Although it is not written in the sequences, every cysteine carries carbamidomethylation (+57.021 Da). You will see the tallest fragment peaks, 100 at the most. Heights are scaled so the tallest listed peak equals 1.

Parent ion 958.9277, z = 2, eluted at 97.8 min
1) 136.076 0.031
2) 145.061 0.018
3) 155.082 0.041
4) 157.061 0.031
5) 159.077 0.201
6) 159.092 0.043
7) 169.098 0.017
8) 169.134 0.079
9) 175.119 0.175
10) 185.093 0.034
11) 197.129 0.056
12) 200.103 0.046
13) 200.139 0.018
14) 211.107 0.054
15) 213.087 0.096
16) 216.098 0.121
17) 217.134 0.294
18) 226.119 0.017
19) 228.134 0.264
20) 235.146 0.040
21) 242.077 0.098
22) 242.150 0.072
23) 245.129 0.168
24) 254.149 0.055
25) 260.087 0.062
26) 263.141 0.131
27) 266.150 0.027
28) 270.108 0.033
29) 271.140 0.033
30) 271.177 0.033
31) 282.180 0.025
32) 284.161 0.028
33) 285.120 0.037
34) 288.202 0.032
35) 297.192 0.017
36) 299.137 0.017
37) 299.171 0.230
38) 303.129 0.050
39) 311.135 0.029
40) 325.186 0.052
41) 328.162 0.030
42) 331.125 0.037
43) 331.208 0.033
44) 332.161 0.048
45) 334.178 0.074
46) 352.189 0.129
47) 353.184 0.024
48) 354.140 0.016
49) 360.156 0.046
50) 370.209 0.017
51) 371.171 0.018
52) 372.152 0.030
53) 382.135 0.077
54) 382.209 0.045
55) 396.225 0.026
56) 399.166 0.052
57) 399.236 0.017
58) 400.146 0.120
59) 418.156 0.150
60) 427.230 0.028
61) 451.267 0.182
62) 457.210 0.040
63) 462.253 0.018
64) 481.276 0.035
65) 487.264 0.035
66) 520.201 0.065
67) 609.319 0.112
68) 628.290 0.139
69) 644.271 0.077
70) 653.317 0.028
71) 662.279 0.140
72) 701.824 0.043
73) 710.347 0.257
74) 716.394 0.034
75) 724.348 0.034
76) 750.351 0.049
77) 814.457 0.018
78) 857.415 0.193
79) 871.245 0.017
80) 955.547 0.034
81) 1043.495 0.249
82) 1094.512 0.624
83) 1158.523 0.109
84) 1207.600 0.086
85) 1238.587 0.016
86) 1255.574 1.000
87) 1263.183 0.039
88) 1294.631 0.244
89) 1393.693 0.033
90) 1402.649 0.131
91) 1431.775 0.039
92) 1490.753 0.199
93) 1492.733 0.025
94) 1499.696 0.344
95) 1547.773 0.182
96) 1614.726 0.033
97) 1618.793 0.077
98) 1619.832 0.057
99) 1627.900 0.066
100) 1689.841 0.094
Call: SAGSDPFPDWFGSDYLR (confident, 99%)
PTMs: none
Formula: C88H117N21O28
Calculated mass: 1915.8377 Da
Error: +1.6 ppm
Matched intensity: 54%
Bonds covered: 13 of 16
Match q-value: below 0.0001
Protein's organism: Myxococcus xanthus
Neutral mass: 1915.841 Da
Stretches of unproven order: S1-A2, G12-D14
Fragment assignments: 136.076 -> imm(Y); 145.061 -> GS internal; 159.077 -> b2; 159.092 -> imm(W); 175.119 -> y1; 185.093 -> DP-CO internal; 213.087 -> DP internal; 216.098 -> b3; 217.134 -> PF-CO internal; 242.077 -> GSD-H2O internal; 245.129 -> PF internal; 260.087 -> GSD internal; 271.177 -> y2-NH3; 285.120 -> b4-H2O; 288.202 -> y2; 303.129 -> b4; 331.125 -> AGSD internal; 360.156 -> DPF internal; 399.166 -> PDW internal; 400.146 -> b5-H2O; 418.156 -> b5; 451.267 -> y3; 457.210 -> DPFP internal; 628.290 -> y10++; 644.271 -> b7-H2O; 662.279 -> b7; 701.824 -> y11++; 710.347 -> y6; 750.351 -> y12++; 857.415 -> y7; 1043.495 -> y8; 1158.523 -> y9; 1255.574 -> y10; 1402.649 -> y11; 1499.696 -> y12; 1614.726 -> y13

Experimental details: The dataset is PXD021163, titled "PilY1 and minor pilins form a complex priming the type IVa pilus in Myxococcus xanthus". The analysed material came from Myxococcus xanthus DK 1622. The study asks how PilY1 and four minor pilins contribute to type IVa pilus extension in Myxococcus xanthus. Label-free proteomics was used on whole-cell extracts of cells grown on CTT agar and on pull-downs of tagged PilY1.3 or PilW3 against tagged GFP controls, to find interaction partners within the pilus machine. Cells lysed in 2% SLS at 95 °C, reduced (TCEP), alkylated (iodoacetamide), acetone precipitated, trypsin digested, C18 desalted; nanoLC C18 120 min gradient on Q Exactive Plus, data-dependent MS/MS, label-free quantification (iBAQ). Experimental condition: strain: DK1622 derivative. The protease here was trypsin.